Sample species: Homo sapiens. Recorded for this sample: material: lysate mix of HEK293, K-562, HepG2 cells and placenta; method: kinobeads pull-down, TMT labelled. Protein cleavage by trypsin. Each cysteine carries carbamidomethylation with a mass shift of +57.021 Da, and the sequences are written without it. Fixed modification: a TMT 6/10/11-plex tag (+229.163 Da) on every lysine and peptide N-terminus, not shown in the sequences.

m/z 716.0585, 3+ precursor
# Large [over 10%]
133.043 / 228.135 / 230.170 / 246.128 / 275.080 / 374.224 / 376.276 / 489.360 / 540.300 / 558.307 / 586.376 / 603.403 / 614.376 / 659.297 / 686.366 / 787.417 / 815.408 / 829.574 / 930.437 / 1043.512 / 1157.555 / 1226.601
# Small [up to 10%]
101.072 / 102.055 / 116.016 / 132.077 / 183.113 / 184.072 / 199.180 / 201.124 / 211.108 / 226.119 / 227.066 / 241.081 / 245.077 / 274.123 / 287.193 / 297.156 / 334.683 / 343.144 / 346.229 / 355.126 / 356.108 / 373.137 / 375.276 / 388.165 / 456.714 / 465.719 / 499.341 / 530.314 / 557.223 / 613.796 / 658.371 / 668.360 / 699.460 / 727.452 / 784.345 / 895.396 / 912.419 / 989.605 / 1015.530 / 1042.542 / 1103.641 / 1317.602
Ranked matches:
1. GSPSQEDLNCIINLK [confident, 99%]
PTMs: only the fixed ones | Elemental formula: C86[13C]8H158N22[15N]2O30S | Intensity explained: 86% | Bond coverage: 12 of 14 | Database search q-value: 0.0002 | Protein: Mitogen-activated protein kinase 1 (MAPK1, P28482) | Residues: 245-259 | Observed mass: 2145.154 Da | Termini: one end was not made by the enzyme | Stretches of unproven order: P3-S4
What each peak is:
  376.276 y1+
  489.360 y2+
  603.403 y3+
  829.574 y5+
  989.605 y6+
  1103.641 y7+
  287.193 b1+
  374.224 b2+
  558.307 b4+
  686.366 b5+
  815.408 b6+
  930.437 b7+
  1043.512 b8+
  1157.555 b9+
  1317.602 b10+
  586.376 y3-NH3+
  699.460 y4-NH3+
  540.300 b4-H2O+
  668.360 b5-H2O+
  912.419 b7-H2O+
  346.229 a2+
  530.314 a4+
  658.371 a5+
  787.417 a6+
  1015.530 a8+
  227.066 int ED-H2O
  228.135 int LN
  245.077 int ED
  246.128 int CI-CO
  274.123 int CI
  275.080 int NC
  355.126 int QED-H2O
  373.137 int QED
  388.165 int LNC
  557.223 int PSQED
  101.072 Q immonium
  102.055 E immonium
  133.043 C(cam) immonium
  230.170 intact tag